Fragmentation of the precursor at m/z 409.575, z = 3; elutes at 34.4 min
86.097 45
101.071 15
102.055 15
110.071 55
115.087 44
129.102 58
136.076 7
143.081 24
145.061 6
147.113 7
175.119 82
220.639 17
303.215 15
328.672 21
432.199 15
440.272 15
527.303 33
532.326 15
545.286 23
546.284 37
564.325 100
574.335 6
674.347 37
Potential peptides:
  VYRLPASHKR: firm
Modifications: none; Molecular formula: C55H91N19O13; Share of listed intensity explained: 56%; Bonds covered: 6 of 9; Taxon: Pseudomonas putida; Measured neutral mass: 1225.703 Da
Peaks accounted for: {"564.33": "y9++", "175.12": "y1+", "110.07": "immonium H", "86.10": "immonium L/I", "527.30": "y4+", "220.64": "y3++", "532.33": "b4+", "303.22": "y2+", "440.27": "y3+", "136.08": "immonium Y"}

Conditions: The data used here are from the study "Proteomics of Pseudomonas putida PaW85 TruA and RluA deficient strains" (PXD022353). The material is from Pseudomonas putida KT2440. Experimental condition: strain: PaW85 (KT2440 isogenic); material: whole cells; genotype: truA deletion; medium: M9 glucose + casamino acids; time: mid-log phase. enzyme=trypsin. Acquisition was done on LTQ Orbitrap XL.